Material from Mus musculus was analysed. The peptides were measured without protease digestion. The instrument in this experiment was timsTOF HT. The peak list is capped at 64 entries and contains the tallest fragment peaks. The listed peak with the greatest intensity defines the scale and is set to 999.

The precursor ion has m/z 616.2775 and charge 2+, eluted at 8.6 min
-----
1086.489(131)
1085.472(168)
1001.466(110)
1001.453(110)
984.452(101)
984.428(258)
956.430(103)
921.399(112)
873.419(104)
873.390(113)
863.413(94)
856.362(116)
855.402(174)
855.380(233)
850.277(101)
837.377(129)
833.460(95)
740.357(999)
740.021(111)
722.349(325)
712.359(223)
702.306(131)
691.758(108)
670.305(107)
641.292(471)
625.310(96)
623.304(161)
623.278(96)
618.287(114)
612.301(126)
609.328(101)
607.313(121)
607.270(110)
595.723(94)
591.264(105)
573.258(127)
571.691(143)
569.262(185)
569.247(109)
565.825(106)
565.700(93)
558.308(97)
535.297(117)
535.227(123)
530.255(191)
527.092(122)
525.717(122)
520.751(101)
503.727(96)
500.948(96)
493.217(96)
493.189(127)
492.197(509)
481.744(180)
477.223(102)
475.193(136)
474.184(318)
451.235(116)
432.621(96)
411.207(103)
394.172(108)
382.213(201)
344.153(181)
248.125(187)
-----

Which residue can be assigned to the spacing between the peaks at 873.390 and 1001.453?
Here the gap is 128.063, a match for glutamine (Q) with its residue mass of 128.059.

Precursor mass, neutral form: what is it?
1230.540 Da. Working: subtract the proton mass 1.00728 from the m/z, then multiply by 2.

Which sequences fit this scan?
TEQGPQVDETQ
Conf.: 0.99
Also possible: none close

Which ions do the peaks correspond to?
y2 248.125
y4-H2O 474.184
y4 492.197
y5-H2O 573.258
y5 591.264
p-H2O++ 607.270
b6-H2O 623.278
b6 641.292
internal-PQVDET 670.305
y6-NH3 702.306
a7 712.359
b7-H2O 722.349
b7 740.357
b8-H2O 837.377
b8 855.380
y8-NH3 856.362
y8 873.390
a9 956.430
b9 984.428
y9 1001.453
b10 1085.472

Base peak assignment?
It is b7 at m/z 740.357: the first 7 residues (TEQGPQV), charge 1+.

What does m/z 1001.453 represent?
That peak, m/z 1001.453, is y9: the last 9 residues (QGPQVDETQ), charge 1+.